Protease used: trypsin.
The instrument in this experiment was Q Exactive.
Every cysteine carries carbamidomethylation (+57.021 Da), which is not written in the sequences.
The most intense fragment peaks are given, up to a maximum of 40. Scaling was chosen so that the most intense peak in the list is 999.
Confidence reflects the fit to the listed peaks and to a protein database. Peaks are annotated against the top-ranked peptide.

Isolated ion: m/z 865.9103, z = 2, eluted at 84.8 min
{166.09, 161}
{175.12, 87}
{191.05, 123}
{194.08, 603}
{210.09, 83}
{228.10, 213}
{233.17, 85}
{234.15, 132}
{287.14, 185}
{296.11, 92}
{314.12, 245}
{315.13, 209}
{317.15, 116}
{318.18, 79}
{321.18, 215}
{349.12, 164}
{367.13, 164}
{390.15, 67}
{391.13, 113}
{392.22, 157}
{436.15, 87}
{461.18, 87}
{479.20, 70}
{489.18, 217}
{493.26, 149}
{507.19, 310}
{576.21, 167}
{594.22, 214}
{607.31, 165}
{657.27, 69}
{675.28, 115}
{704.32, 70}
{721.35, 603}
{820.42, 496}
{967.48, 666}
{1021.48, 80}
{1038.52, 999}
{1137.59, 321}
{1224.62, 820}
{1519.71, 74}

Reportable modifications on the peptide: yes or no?
Yes. To be listed: oxidation on M1.

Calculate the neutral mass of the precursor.
1729.806 Da = 2 × (m/z − 1.00728).

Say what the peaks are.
[(1038.52, "y10+"), (1224.62, "y12+"), (967.48, "y9+"), (721.35, "y7+"), (820.42, "y8+"), (1137.59, "y11+"), (321.18, "y3+"), (607.31, "y6+"), (392.22, "y4+"), (493.26, "y5+"), (234.15, "y2+"), (318.18, "int. VAF"), (704.32, "y7-NH3+")]

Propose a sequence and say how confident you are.
M[Oxidation]KACSVAFVNNTASSK - 0.98

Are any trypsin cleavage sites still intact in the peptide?
Yes: after K2 (1 in all).

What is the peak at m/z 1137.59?
The peak at m/z 1137.59 comes from y11+, that is, the last 11 residues (VAFVNNTASSK), charge 1+.

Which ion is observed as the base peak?
m/z 1038.52 is due to y10+, that is, the last 10 residues (AFVNNTASSK), charge 1+.

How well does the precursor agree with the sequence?
The m/z should be 865.9136 in theory, so the error is -3.9 ppm.